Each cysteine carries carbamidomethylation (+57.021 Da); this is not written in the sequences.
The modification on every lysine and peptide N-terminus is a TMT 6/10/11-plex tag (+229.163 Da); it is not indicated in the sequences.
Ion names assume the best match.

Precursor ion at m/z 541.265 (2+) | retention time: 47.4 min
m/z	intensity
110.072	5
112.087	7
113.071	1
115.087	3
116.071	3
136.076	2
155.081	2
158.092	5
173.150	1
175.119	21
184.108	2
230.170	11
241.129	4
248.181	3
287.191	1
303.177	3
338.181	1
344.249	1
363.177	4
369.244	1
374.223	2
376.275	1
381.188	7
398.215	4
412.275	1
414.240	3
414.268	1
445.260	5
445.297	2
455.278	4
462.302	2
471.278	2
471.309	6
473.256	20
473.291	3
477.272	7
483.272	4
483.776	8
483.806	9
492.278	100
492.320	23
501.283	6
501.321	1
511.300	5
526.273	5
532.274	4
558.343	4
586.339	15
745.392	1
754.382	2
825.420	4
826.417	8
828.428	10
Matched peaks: y1+ +R = 175.12, b1+ +G = 287.19, b3+ +GE = 473.26, b4+ +L = 586.34, y1-NH3+ = 158.09, y4-H3PO4+ = 398.22, y5-H3PO4+ = 511.30, a3+ = 445.26, a4+ = 558.34, precursor-H3PO4++ = 492.28, PG internal = 155.08, imm(R-NH3) = 112.09, whole tag = 230.17
Possible peptides:
- GGELPGS[+79.9663]R: very strong, 98%
Calculated monoisotopic mass: 1080.5168 Da | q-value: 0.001 | Taxon: Mus musculus | Order not fixed by the main ion series: G2-E3, P5-S7

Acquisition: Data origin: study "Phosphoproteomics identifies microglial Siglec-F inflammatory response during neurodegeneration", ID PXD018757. Sample species: Mus musculus. Phosphoproteomics of mouse models of neurodegeneration (CK-p25, 5XFAD, Tau P301S) in hippocampus and cortex, compared with wild-type or control mice. TMT-multiplexed peptides were enriched for phosphotyrosine, MAPK/CDK substrate motifs or global phosphopeptides. Experimental condition: method: TMT labelled, phosphopeptide enrichment, LC-MS/MS. The protease used was trypsin. Method used for fragmentation: HCD.